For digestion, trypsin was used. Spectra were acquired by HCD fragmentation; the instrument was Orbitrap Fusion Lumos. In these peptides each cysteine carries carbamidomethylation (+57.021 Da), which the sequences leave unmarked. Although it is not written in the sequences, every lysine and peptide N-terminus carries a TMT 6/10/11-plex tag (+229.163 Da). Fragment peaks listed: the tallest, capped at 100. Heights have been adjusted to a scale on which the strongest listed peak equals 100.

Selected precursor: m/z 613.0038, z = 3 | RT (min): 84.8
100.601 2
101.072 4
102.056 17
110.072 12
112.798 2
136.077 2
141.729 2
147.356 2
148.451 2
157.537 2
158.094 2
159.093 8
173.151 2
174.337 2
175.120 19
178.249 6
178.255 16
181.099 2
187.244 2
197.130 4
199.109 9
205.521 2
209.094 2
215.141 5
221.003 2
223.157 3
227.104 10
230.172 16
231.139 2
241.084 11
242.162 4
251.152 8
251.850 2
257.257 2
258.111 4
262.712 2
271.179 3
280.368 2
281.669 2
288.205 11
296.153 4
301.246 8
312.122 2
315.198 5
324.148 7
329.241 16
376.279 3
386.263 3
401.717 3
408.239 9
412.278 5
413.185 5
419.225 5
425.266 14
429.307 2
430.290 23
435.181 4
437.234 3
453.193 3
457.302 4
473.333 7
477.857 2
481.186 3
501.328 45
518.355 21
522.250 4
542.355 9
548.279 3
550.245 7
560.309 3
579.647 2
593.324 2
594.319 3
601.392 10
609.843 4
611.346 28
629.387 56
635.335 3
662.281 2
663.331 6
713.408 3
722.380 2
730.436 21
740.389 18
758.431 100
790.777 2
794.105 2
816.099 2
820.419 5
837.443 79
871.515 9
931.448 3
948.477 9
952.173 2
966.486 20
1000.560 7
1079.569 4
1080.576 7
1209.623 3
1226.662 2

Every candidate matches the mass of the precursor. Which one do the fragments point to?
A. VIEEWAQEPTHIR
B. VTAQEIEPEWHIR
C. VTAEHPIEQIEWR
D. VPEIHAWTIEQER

VTAQEIEPEWHIR, option B.

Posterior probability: 99%
Labelled peaks: imm Q = 101.072 | imm E = 102.056 | imm H = 110.072 | y1-NH3 = 158.094 | imm W = 159.093 | y1 = 175.120 | int(EP-CO) = 199.109 | int(EP-H2O) = 209.094 | int(HI-CO) = 223.157 | int(EP) = 227.104 | intact tag = 230.172 | int(HI) = 251.152 | int(QE) = 258.111 | y2-NH3 = 271.179 | y2 = 288.205 | int(WH-CO) = 296.153 | a1 = 301.246 | int(WH) = 324.148 | b1 = 329.241 | y3-NH3 = 408.239 | b2-H2O = 412.278 | int(PEW) = 413.185 | y6 2+ = 419.225 | y3 = 425.266 | b2 = 430.290 | int(EWH-H2O) = 435.181 | int(WHI) = 437.234 | int(EWH) = 453.193 | a3 = 473.333 | b3 = 501.328 | int(PEWH) = 550.245 | y4-NH3 = 594.319 | a4 = 601.392 | y4 = 611.346 | b4 = 629.387 | int(PEWHI) = 663.331 | y5-H2O = 722.380 | a5 = 730.436 | y5 = 740.389 | b5 = 758.431 | y6-NH3 = 820.419 | y6 = 837.443 | b6 = 871.515 | y7-H2O = 948.477 | y7 = 966.486 | b7 = 1000.560 | y8 = 1079.569 | b8-NH3 = 1080.576 | b9-NH3 = 1209.623 | b9 = 1226.662